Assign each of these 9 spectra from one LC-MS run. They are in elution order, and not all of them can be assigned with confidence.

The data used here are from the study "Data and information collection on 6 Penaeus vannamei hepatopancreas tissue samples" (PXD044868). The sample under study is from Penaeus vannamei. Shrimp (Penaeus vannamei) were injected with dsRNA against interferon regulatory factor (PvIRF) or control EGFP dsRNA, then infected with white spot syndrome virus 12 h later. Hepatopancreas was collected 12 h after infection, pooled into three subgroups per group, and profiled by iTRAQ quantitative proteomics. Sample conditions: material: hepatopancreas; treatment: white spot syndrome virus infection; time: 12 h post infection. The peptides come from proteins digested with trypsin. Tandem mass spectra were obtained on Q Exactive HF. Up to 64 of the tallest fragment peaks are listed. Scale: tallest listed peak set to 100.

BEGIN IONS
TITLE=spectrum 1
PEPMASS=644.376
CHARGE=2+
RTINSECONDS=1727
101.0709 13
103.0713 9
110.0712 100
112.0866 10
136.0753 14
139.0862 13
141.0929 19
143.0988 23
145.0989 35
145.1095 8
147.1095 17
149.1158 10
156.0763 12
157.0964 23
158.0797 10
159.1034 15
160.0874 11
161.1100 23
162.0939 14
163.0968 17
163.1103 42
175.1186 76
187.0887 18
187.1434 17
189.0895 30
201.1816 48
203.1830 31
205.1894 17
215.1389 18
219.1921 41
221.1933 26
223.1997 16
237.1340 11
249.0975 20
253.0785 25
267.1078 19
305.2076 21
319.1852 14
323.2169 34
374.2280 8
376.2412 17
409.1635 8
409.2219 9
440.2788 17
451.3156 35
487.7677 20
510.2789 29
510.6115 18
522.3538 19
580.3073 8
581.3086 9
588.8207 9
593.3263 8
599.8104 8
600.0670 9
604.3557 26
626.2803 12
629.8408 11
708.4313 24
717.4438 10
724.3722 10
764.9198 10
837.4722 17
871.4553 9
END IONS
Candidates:
1) TLVHEWAK[+304.2054] (confidence 0.90)
Chemical formula: C53[13C]7H94N15[15N]O15
Cleavages seen: 6 of 7
What each peak is: {"110.0712": "H immonium", "187.1434": "a2", "215.1389": "b2", "451.3156": "y1", "487.7677": "y5++", "522.3538": "y2", "580.3073": "b5", "708.4313": "y3", "837.4722": "y4"}

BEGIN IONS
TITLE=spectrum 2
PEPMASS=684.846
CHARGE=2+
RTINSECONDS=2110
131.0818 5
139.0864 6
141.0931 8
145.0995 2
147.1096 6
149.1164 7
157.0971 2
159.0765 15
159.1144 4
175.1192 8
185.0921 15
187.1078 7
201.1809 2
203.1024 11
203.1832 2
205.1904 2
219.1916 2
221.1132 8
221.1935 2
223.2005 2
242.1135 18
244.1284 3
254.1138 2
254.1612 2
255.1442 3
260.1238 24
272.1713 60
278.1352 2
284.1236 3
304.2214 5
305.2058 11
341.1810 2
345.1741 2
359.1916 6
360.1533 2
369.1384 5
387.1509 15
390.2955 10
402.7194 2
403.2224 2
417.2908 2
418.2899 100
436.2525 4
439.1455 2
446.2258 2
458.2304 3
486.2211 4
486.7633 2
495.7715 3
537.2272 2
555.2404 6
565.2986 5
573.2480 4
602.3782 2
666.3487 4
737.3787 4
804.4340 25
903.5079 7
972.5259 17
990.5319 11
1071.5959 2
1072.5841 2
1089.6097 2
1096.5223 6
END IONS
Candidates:
1) [+304.2054]-METAPFDPR with an M+1 precursor (confidence 0.99)
Chemical formula: C53[13C]7H94N15[15N]O18S
Cleavages seen: 6 of 8
What each peak is: {"175.1192": "y1", "254.1612": "y2-H2O", "255.1442": "y2-NH3", "272.1713": "y2", "436.2525": "b1", "565.2986": "b2", "666.3487": "b3", "737.3787": "b4", "1096.5223": "b7"}

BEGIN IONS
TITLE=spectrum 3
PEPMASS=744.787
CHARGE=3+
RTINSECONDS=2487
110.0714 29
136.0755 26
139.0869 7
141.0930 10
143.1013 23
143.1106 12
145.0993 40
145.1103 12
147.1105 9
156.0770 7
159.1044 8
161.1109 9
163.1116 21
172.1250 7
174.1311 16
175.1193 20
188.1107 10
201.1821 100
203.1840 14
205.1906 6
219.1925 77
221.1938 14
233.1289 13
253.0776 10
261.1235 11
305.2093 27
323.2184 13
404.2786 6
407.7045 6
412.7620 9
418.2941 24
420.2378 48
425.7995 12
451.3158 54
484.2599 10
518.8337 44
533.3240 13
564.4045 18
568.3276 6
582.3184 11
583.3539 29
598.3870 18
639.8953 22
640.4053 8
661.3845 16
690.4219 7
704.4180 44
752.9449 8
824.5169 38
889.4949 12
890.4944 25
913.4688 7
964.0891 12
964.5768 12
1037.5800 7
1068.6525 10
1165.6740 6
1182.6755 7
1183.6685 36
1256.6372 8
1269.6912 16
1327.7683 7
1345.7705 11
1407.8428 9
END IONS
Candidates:
1) [+304.2054]-LK[+304.2054]ADELEPYLK[+304.2054] with an M+1 precursor (confidence 0.99)
Chemical formula: C82[13C]21H171N22[15N]3O28
Cleavages seen: 9 of 10
Protein match: Protein disulfide-isomerase (C7M84_004883, A0A423TJ95)
Location: 341-351
What each peak is: {"136.0755": "Y immonium", "305.2093": "intact tag", "412.7620": "y4++", "418.2941": "b1", "425.7995": "b2++", "451.3158": "y1", "518.8337": "b4++", "564.4045": "y2", "583.3539": "b5++", "639.8953": "b6++", "704.4180": "b7++", "752.9449": "b8++", "824.5169": "y4"}

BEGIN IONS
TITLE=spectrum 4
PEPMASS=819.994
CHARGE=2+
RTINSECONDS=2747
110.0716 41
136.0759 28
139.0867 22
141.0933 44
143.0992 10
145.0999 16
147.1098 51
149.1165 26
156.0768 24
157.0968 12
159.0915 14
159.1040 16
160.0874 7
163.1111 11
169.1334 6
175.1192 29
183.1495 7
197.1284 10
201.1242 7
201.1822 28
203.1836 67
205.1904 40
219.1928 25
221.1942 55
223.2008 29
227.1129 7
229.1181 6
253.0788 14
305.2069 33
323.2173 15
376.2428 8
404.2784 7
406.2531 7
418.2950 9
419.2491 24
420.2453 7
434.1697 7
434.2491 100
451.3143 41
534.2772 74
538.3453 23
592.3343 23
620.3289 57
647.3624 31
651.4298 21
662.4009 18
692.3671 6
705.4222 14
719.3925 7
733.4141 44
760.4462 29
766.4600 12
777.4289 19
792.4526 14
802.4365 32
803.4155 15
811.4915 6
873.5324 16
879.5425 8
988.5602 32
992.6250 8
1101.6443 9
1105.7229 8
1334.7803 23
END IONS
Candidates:
1) [+304.2054]-NDILLDISK[+304.2054] (confidence 0.99)
Chemical formula: C59[13C]14H127N17[15N]2O22
Cleavages seen: 8 of 8
Protein match: Uncharacterized protein (C7M84_016166, A0A3R7QFI6)
Location: 26-34
What each peak is: {"419.2491": "b1", "451.3143": "y1", "534.2772": "b2", "538.3453": "y2", "647.3624": "b3", "651.4298": "y3", "760.4462": "b4", "766.4600": "y4", "811.4915": "precursor-NH3++", "873.5324": "b5", "879.5425": "y5", "988.5602": "b6", "992.6250": "y6", "1101.6443": "b7", "1105.7229": "y7"}

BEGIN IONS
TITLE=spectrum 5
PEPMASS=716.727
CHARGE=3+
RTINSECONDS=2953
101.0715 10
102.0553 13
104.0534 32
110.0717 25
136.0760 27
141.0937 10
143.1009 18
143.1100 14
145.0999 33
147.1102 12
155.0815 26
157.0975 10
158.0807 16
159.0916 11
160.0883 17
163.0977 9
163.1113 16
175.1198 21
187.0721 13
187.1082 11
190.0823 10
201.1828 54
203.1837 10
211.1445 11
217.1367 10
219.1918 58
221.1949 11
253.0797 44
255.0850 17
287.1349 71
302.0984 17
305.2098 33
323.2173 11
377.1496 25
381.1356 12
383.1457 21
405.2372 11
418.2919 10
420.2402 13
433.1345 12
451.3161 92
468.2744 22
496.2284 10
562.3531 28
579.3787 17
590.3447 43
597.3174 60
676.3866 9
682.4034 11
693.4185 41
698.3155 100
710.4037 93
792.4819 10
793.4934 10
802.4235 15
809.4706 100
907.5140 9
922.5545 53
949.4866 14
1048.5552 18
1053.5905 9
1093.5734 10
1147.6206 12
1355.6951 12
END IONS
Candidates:
1) [+304.2054]-YELVLMGEDVNQK[+304.2054] with an M+2 precursor (confidence 0.99)
Chemical formula: C81[13C]14H156N22[15N]2O29S
Cleavages seen: 11 of 12
Protein match: Leucine-rich repeat-containing protein 47-like (C7M84_018891, A0A423SG83)
Location: 50-62
What each peak is: {"101.0715": "Q immonium", "102.0553": "E immonium", "104.0534": "M immonium", "136.0760": "Y immonium", "302.0984": "internal-GED", "305.2098": "intact tag", "433.1345": "internal-MGED", "451.3161": "y1", "468.2744": "b1", "562.3531": "y2-NH3", "579.3787": "y2", "597.3174": "b2", "676.3866": "y3-NH3", "682.4034": "a3", "693.4185": "y3", "710.4037": "b3", "792.4819": "y4", "809.4706": "b4", "907.5140": "y5", "922.5545": "b5", "1053.5905": "b6", "1093.5734": "y7"}

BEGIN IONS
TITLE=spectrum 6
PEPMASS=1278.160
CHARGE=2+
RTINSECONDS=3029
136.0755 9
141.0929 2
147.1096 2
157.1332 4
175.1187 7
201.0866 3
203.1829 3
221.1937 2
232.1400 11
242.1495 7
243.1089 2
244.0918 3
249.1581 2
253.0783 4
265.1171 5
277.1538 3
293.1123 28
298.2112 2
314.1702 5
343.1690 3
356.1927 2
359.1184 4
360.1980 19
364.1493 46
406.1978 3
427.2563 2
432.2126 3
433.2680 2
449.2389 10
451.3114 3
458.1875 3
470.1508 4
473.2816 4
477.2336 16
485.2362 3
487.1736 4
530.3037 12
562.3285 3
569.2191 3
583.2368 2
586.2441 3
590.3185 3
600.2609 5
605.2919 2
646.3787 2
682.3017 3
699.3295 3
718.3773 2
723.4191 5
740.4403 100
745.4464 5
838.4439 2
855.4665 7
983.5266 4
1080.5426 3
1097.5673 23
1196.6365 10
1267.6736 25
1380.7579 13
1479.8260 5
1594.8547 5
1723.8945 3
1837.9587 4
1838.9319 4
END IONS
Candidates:
1) YEAILQNEDVIAVNQDPLGIQGR (confidence 0.99)
Chemical formula: C111H179N31O38
Cleavages seen: 20 of 22
Protein match: Alpha-galactosidase (C7M84_008819, A0A3R7M4M2)
Location: 404-426
What each peak is: {"136.0755": "Y immonium", "175.1187": "y1", "201.0866": "internal-EA", "232.1400": "y2", "242.1495": "internal-LQ", "243.1089": "internal-QN", "244.0918": "internal-NE", "265.1171": "a2", "293.1123": "b2", "298.2112": "internal-AIL", "314.1702": "internal-EAI", "343.1690": "y3-NH3", "356.1927": "internal-LQN", "359.1184": "internal-NED", "360.1980": "y3", "364.1493": "b3", "427.2563": "internal-EAIL", "449.2389": "a4", "458.1875": "internal-NEDV", "473.2816": "y4", "477.2336": "b4", "485.2362": "internal-LQNE", "530.3037": "y5", "590.3185": "b5", "718.3773": "b6", "723.4191": "y7-NH3", "740.4403": "y7", "838.4439": "y8-NH3", "855.4665": "y8", "983.5266": "y9", "1080.5426": "y10-NH3", "1097.5673": "y10", "1196.6365": "y11", "1267.6736": "y12", "1380.7579": "y13", "1479.8260": "y14", "1594.8547": "y15", "1723.8945": "y16"}

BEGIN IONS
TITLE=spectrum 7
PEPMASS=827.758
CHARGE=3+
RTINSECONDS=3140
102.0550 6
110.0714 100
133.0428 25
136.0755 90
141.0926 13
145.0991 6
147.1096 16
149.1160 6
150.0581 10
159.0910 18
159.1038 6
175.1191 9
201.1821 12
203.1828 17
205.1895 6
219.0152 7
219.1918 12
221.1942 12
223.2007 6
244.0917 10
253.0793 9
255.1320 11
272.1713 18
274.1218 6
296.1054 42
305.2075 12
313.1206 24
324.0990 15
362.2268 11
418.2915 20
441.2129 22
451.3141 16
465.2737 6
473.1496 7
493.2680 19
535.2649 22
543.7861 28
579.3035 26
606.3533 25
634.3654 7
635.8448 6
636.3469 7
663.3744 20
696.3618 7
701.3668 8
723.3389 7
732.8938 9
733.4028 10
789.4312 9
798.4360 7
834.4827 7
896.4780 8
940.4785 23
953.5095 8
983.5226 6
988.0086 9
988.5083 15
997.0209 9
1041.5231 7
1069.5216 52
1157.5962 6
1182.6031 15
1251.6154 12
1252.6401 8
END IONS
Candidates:
1) [+304.2054]-ISEVTHDAIHGLVDNSHVSF (confidence 0.99)
Chemical formula: C102[13C]7H169N30[15N]O35
Cleavages seen: 11 of 19
Protein match: Putative leucine-rich glioma-inactivated protein 1-like (C7M84_006289, A0A3R7MFS1)
Location: 55-74
What each peak is: {"102.0550": "E immonium", "110.0714": "H immonium", "418.2915": "b1", "543.7861": "b7++", "579.3035": "b8++", "634.3654": "b3", "635.8448": "b9++", "636.3469": "b9++ isotope", "732.8938": "b11++", "789.4312": "b12++", "834.4827": "b5", "896.4780": "b14++", "953.5095": "b15++", "988.0086": "b16-H2O++", "988.5083": "b16-NH3++", "997.0209": "b16++", "1157.5962": "b8"}

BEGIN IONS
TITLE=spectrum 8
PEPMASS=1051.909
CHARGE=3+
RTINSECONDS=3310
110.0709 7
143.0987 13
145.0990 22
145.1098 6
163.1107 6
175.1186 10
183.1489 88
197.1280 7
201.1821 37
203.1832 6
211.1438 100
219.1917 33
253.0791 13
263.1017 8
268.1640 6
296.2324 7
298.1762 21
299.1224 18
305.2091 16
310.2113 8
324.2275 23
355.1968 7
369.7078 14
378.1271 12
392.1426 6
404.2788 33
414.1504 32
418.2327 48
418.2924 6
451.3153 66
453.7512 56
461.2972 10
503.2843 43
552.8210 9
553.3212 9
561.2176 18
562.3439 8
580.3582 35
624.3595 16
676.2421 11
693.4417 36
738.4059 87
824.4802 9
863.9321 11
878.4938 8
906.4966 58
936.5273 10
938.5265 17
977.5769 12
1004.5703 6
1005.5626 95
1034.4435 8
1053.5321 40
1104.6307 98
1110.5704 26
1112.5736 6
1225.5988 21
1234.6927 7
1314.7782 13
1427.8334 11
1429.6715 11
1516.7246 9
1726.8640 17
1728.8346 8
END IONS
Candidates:
1) [+304.2054]-VGYNPAVVPIIPISGFN[+0.9840]GDNMLEK[+304.2054] (confidence 0.99)
Chemical formula: C130[13C]14H229N33[15N]2O41S
Cleavages seen: 18 of 23
What each peak is: {"183.1489": "internal-PI-CO", "197.1280": "internal-VP", "211.1438": "internal-PI", "263.1017": "internal-FN[+0.9840]", "268.1640": "internal-PAV", "298.1762": "internal-PIS", "305.2091": "intact tag", "310.2113": "internal-VPI", "324.2275": "internal-PII", "355.1968": "internal-PISG", "404.2788": "b1", "451.3153": "y1", "461.2972": "b2", "562.3439": "y2-H2O", "580.3582": "y2", "624.3595": "b3", "693.4417": "y3", "738.4059": "b4", "824.4802": "y4", "863.9321": "y13++", "878.4938": "a6", "906.4966": "b6", "938.5265": "y5", "1005.5626": "b7", "1104.6307": "b8", "1110.5704": "y7", "1225.5988": "y8", "1314.7782": "b10", "1427.8334": "b11", "1429.6715": "y10", "1516.7246": "y11", "1726.8640": "y13"}

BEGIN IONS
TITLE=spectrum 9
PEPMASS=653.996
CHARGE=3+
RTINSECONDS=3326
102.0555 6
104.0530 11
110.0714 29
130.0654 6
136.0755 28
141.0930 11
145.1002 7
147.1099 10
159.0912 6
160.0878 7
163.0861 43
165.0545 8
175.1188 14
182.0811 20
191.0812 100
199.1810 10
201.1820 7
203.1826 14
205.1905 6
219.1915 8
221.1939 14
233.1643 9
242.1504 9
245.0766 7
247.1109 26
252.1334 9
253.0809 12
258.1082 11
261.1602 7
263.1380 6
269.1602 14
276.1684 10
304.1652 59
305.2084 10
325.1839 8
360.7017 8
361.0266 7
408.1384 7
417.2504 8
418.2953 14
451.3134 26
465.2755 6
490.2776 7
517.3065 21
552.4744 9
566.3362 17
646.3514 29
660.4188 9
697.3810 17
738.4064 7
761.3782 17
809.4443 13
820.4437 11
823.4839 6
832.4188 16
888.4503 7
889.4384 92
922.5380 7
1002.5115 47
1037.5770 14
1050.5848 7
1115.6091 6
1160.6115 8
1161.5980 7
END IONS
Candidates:
1) [+304.2054]-FQSAAIGALQEASEAY (confidence 0.70)
What each peak is: {"102.0555": "E immonium", "136.0755": "Y immonium", "182.0811": "y1", "738.4064": "b4", "809.4443": "b5", "922.5380": "b6", "1050.5848": "b8"}